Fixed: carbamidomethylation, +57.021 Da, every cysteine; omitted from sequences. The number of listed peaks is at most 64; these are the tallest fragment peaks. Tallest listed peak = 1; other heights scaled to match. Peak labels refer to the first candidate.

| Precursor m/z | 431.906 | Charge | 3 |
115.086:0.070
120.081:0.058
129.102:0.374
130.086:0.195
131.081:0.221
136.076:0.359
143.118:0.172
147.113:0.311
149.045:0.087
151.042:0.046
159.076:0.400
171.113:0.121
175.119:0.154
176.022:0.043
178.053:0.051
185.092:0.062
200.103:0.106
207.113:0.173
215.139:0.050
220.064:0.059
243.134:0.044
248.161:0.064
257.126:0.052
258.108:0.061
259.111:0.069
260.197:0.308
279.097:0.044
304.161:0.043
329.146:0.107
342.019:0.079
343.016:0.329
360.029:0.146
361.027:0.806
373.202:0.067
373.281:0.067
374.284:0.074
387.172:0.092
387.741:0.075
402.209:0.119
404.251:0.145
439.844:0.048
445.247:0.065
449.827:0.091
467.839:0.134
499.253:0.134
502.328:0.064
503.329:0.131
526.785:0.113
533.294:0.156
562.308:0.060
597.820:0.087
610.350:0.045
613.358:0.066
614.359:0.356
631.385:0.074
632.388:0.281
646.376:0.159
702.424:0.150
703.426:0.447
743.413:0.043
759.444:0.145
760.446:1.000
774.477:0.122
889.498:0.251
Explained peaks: 147.113 = y1 +K; 248.161 = y2 +T; 404.251 = y3 +K[+27.9949]; 533.294 = y4 +E; 646.376 = y5 +L; 774.477 = y6 +K; 387.741 = y6++; 889.498 = y7 +D; 445.247 = y7++; 526.785 = y8++ +Y; 562.308 = y9++ +A; 597.820 = y10++ +A; 171.113 = b2 +VA; 129.102 = y1-H2O; 130.086 = y1-NH3; 743.413 = b7-H2O; 143.118 = a2; 136.076 = Y immonium
ID: VAAYDKLEK[+27.9949]TK
P(correct): 90%
PTMs: formylation on K9; Molecular formula: C58H96N14O19; Theoretical neutral mass: 1292.6976 Da; Explained intensity: 28%; Cleavages seen: 10 of 10; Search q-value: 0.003; Precursor neutral mass: 1292.696 Da; Order not shown by the fragments: none

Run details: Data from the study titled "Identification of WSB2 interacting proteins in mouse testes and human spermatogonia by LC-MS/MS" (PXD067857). The study's record names Homo sapiens and Mus musculus. Recorded for this sample: material: testis lysate; treatment: control IgG pull-down. For digestion, trypsin was used. The instrument was Orbitrap Fusion Lumos. Where isotope peaks gave a fragment's charge, it was converted to its singly charged m/z.